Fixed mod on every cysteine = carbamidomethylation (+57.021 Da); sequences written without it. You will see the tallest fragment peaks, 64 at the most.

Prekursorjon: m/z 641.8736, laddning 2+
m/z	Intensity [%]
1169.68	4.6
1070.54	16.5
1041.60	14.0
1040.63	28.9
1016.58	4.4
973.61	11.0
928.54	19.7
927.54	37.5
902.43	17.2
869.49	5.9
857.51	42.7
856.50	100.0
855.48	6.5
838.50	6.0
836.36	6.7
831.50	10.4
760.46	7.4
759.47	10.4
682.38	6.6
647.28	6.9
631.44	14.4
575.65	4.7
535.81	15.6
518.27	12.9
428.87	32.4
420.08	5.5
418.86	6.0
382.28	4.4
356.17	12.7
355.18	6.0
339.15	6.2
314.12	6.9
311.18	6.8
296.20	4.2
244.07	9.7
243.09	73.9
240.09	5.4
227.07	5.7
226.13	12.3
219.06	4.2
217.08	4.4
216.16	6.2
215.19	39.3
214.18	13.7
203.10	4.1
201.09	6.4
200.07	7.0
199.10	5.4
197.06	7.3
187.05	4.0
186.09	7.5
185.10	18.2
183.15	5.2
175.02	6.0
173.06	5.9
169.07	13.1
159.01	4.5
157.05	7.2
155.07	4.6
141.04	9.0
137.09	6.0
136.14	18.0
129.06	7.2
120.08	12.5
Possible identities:
#1 LEIAPQIYGLR(+10) (99%)
Modified residues: a heavy SILAC label on R11 | Elemental formula: C53[13C]6H97N11[15N]4O16 | Calculated monoisotopic mass: 1281.7320 Da | Error: +0.5 ppm | Share of listed intensity explained: 61% | Neutral mass: 1281.733 Da | Residues the ladder does not order: G9-L10
Interpreted peaks:
856.50  y7+
243.09  b2+
857.51  y7+ M+1
215.19  a2+
927.54  y8+
428.87  y7++
1040.63  y9+
928.54  b8+
185.10  y1+
136.14  Y immonium
631.44  y5+
1041.60  y9+ M+1
518.27  y4+
356.17  b3+
226.13  b2-NH3+
759.47  y6+
339.15  b3-NH3+
355.18  y3+
838.50  y7-H2O+
1169.68  y10+

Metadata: The analysed material came from Homo sapiens. Recorded on Orbitrap Fusion. Fragment masses are of low resolution, good to about 0.5 m/z.